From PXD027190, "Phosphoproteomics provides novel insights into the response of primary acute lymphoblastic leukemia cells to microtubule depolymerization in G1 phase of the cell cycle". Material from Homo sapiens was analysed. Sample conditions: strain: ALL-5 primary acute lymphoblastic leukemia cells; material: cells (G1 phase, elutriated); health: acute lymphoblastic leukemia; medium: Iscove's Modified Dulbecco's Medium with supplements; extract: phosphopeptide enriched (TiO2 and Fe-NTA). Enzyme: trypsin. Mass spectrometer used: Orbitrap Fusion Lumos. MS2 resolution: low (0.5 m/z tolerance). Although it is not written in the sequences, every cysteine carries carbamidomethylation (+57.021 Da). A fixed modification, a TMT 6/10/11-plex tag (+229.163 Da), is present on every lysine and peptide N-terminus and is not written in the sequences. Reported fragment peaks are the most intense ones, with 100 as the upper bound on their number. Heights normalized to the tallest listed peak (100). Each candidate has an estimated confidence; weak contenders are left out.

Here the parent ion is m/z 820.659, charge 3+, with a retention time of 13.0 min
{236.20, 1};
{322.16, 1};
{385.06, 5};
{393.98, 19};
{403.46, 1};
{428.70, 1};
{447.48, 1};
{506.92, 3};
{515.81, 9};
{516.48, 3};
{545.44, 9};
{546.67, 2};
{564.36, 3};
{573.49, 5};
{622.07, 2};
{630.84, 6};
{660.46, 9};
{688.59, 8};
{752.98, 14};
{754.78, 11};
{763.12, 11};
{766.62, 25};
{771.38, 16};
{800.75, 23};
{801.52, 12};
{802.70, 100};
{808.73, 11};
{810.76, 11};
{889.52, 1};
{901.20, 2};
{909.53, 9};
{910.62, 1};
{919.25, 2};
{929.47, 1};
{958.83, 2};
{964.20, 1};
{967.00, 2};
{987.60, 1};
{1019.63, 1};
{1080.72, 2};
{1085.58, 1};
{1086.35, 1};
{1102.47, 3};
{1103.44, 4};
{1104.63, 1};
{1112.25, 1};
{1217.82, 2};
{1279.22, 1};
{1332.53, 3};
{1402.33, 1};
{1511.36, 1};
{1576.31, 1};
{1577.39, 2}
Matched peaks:
393.98	y7++
515.81	y9++
573.49	y10++
630.84	y11++
688.59	y12++
752.98	y13++
660.46	b4
763.12	b18+++
506.92	y9-H2O++
564.36	y10-H2O++
909.53	y16-H3PO4++
967.00	y17-H3PO4++
1102.47	b8-H3PO4
1332.53	b10-H3PO4
771.38	b11-H2O++
545.44	b3 or y14+++
808.73	y14-H2O++ or y14-NH3++
Best hit: SLDDS(+79.97)EEDDDEDSGHSSRR
Probability: 0.99
PTMs: phosphorylation on S5; Calculated monoisotopic mass: 2458.9561 Da; Share of listed intensity explained: 38%; Protein: Polycystin-2 (PKD2, Q13563); Protein positions: 808-826; Protein's organism: Homo sapiens; Neutral mass: 2458.955 Da; Order taken from the database: S1-D4, S5-E6, E11-D12, S13-R18